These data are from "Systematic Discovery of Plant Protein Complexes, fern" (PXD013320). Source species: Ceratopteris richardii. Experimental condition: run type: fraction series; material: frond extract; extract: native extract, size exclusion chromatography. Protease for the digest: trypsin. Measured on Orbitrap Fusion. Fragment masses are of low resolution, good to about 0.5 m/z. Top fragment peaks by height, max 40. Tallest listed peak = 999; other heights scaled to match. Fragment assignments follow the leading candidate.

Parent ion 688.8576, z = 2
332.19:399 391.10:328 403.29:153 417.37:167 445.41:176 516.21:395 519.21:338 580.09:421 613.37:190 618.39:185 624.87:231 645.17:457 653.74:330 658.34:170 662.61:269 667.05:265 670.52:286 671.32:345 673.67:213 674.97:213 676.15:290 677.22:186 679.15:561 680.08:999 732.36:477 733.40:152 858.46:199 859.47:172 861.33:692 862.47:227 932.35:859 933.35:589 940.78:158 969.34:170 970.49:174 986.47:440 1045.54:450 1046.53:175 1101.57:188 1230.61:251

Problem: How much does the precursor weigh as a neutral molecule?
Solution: 1375.701 Da, the result of (m/z minus 1.00728) times 2.

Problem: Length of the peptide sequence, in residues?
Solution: Residues: 12.

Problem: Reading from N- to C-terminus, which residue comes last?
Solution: K = lysine.

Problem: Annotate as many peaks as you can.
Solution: 332.19 is b3; 391.10 is y3; 445.41 is b4; 516.21 is b5; 519.21 is y4; 580.09 is y10++; 618.39 is y5; 645.17 is b6; 653.74 is y11++; 680.08 is prec-H2O++; 732.36 is y6; 733.40 is y6 iso1; 858.46 is b8; 861.33 is y7; 862.47 is y7 iso1; 932.35 is y8; 933.35 is y8 iso1; 986.47 is b9; 1045.54 is y9; 1046.53 is y9 iso1; 1101.57 is b10; 1230.61 is b11

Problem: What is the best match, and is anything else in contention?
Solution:
1) AFLLAENVQDEK - 0.99

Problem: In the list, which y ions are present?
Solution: y3, y4, y5, y6, y7, y8, y9, y10 and y11.

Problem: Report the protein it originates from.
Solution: Uncharacterized protein (KP509_05G074900, A0A8T2URW8), residues 251 to 262.

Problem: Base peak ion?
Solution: m/z 680.08 is labelled prec-H2O++, which refers to the whole peptide after loss of water.